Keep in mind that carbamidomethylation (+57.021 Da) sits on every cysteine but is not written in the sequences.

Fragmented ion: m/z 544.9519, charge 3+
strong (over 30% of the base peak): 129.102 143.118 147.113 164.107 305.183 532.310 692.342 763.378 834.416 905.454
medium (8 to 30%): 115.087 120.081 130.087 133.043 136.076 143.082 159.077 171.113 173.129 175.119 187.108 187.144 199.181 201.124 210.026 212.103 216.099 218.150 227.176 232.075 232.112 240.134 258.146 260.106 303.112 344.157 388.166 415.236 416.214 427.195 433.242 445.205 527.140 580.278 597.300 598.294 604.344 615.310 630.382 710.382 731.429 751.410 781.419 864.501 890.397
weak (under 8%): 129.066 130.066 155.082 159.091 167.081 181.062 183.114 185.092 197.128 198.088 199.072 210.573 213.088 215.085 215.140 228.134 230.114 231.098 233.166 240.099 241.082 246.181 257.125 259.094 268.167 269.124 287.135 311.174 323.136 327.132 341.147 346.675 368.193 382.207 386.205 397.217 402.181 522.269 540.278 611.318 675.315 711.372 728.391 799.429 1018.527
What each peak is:
a2 143.118
y6 692.342
y7 763.378
y5 532.310
y8 834.416
y1-H2O 129.102
y3 305.183
y9 905.454
y1 147.113
y4 433.242
internal SQ 216.099
b2 171.113
Imm-C(cam) 133.043
y1-NH3 130.087
y4-NH3 416.214
internal AA-CO 115.087
b6-H2O 597.300
internal CV-CO 232.112
internal AA 143.082
internal QT-H2O 212.103
internal AC 232.075
internal CV 260.106
b6 615.310
internal SQQ 344.157
internal TL-CO 187.144
y2 218.150
y2-NH3 201.124
internal CVQ 388.166
internal SQQT 445.205
internal AAC 303.112
b3 258.146
b7-H2O 710.382
b8-H2O 781.419
b3-H2O 240.134
internal SA 159.077
b7-NH3 711.372
internal QT 230.114
b4-H2O 368.193
y6-NH3 675.315
internal VQ 228.134
y6++ 346.675
b8 799.429
internal AACV 402.181
internal QQ 257.125
internal QSA-H2O 269.124
internal SQ-H2O 198.088
internal TL 215.140
b7 728.391
b4 386.205
internal QSA 287.135
internal TL-H2O 197.128
First choice: GLSQQTLAAACVQSAK, 99%
Calculated monoisotopic mass: 1631.8301 Da | Error: +2.3 ppm | Share of listed intensity explained: 68% | Backbone bonds with an ion: 13 of 15 | Protein: Acetyl-coA carboxylase (BN1205_071180, V4YZX5) | Taxon: Toxoplasma gondii | Residues whose order the peaks leave open: G1-L2, Q5-T6

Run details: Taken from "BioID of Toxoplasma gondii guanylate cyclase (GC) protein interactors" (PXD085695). Sample organism: Toxoplasma gondii RH. Conditions of this sample: strain: RH; material: tachyzoites (purified from human foreskin fibroblasts); treatment: biotin 160 µM; time: 18 h; medium: D10 medium on human foreskin fibroblasts; extract: streptavidin pull-down of biotinylated proteins, on-bead trypsin digest. Digest: trypsin. The instrument in this experiment was Q Exactive.